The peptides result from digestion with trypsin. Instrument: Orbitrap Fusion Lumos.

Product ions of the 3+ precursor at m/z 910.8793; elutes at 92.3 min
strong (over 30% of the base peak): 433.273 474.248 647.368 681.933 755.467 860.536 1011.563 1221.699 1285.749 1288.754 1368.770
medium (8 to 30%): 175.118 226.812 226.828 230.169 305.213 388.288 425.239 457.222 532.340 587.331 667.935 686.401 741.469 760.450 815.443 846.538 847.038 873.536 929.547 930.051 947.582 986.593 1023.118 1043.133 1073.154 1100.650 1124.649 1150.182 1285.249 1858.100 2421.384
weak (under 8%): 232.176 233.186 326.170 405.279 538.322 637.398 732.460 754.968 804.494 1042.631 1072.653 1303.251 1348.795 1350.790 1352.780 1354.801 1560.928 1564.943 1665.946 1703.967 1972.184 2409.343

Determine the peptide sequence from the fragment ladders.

The uncharged mass of the precursor at m/z 910.8793 (3+) is 2729.616 Da.

y ions, from the C-terminus, starting at water plus a proton (19.018):
y1 175.118: +156.100 = R
y(n) 474.248: +299.130 = a stretch of undetermined residues
y(n) 587.331: +113.083 = L/I
y(n) 686.401: +99.070 = V
y(n) 815.443: +129.042 = E
y(n) 1011.563: +196.120 = tentatively P + V, order unknown
y(n) 1124.649: +113.086 = L/I
y(n) 1221.699: +97.050 = P
y(n) 1368.770: +147.071 = F
y(n) 1858.100: +489.330 = tentatively G + K(+304.21), order unknown
Whole peptide (MH+) minus the last y ion: 872.52 = a stretch of undetermined residues

From the N-terminus, the b series, with one proton (1.007) as its origin:
b1 433.273: +432.266 = Q with the terminal +304.21
b2 532.340: +99.067 = V
b3 647.368: +115.028 = D
b4 760.450: +113.082 = L/I
b5 873.536: +113.086 = L/I

So far the sequence reads [+304.2071]-QVDLL(489.330 Da)FPL(196.120 Da)EVL(299.130 Da)R, with masses in place of the unread parts. L = Leu or Ile.

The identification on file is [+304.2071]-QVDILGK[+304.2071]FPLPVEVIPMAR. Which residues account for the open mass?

GK[+304.2071] accounts for the 489.330 gap (calc. 489.324).
PV accounts for the 196.120 gap (calc. 196.121).
PMA accounts for the 299.130 gap (calc. 299.130).
The whole peptide comes to 2729.616 Da, against 2729.616 measured.

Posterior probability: 0.99
Peak labels:
m/z 175.118: y1+
m/z 305.213: cleaved tag
m/z 326.170: internal PVE
m/z 405.279: a1+
m/z 425.239: internal PVEV
m/z 433.273: b1+
m/z 457.222: y4-NH3+
m/z 474.248: y4+
m/z 532.340: b2+
m/z 538.322: internal PVEVI
m/z 587.331: y5+
m/z 637.398: internal GK[+304.2071]F
m/z 647.368: b3+
m/z 681.933: b7++
m/z 686.401: y6+
m/z 732.460: a4+
m/z 755.467: b8++
m/z 760.450: b4+
m/z 815.443: y7+
m/z 860.536: b10++
m/z 873.536: b5+
m/z 929.547: y14++
m/z 930.051: y14++ 13C
m/z 1011.563: y9+
m/z 1023.118: b13++
m/z 1042.631: y16++
m/z 1072.653: b14++
m/z 1073.154: b14++ 13C
m/z 1124.649: y10+
m/z 1221.699: y11+
m/z 1368.770: y12+
m/z 1858.100: y14+